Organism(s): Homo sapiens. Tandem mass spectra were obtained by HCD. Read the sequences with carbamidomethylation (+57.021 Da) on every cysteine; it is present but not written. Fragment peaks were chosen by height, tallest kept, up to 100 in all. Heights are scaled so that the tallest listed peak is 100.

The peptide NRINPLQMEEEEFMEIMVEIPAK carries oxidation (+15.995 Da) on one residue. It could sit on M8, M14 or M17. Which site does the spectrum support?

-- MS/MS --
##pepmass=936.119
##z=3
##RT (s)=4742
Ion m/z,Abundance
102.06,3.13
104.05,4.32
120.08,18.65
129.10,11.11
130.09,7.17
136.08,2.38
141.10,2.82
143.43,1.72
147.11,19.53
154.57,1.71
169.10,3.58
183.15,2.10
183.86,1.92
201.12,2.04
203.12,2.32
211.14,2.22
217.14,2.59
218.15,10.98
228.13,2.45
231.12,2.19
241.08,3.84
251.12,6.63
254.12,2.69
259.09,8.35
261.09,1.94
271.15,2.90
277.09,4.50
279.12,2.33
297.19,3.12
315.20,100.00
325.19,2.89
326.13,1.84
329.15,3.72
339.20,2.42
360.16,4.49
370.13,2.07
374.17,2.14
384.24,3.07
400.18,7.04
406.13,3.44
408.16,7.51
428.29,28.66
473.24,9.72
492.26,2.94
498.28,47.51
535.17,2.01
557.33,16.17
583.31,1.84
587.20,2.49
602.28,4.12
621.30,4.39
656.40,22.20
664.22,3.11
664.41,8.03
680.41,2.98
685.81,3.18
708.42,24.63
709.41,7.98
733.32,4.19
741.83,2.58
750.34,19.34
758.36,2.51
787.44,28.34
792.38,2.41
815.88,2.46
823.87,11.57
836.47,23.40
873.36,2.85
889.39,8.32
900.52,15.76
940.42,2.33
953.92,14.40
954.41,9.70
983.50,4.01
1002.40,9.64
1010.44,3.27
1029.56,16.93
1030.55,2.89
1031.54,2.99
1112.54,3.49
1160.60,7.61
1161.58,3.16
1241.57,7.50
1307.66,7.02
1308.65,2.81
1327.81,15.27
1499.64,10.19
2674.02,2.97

Position of the modification: M8. Written out: NRINPLQM[Oxidation]EEEEFMEIMVEIPAK. ion(s): b(12)^2 at 750.34, b(13)^2 at 823.87 and y(10) at 1160.60 | fits: M8 | does not fit: M14. The fragment evidence, b(12)^2 at 750.34, y(7) at 787.44 and y(9) at 1029.56, agrees with M8 but not with M17.

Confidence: 0.99
Peaks accounted for:
ion	m/z
y(1)	147.11
y(2)	218.15
y(3)	315.20
y(4)	428.29
y(5)	557.33
y(6)	656.40
y(7)	787.44
y(8)	900.52
y(9)	1029.56
y(10)	1160.60
y(11)	1307.66
b(2)	271.15
b(3)	384.24
b(4)	498.28
b(6)	708.42
b(7)	836.47
b(8)	983.50
b(8)^2	492.26
b(9)	1112.54
b(10)	1241.57
b(10)^2	621.30
b(11)^2	685.81
b(12)^2	750.34
b(13)^2	823.87
b(14)^2	889.39
b(15)^2	953.92
y(1)-H2O	129.10
y(1)-NH3	130.09
y(2)-NH3	201.12
y(3)-H2O	297.19
b(2)-NH3	254.12
b(12)-NH3^2	741.83
internal PA-CO	141.10
internal PA	169.10
internal PL-CO	183.15
internal PL	211.14
internal IN	228.13
internal MV	231.12
internal EE-H2O	241.08
internal FM-CO	251.12
internal EE	259.09
internal ME	261.09
internal M[Oxidation]E	277.09
internal FM	279.12
internal INP	325.19
internal PLQ	339.20
internal MVE	360.16
internal MEI	374.17
internal M[Oxidation]EE	406.13
internal EFM	408.16
internal EIMV	473.24
internal M[Oxidation]EEE	535.17
imm. E	102.06
imm. M	104.05
imm. F	120.08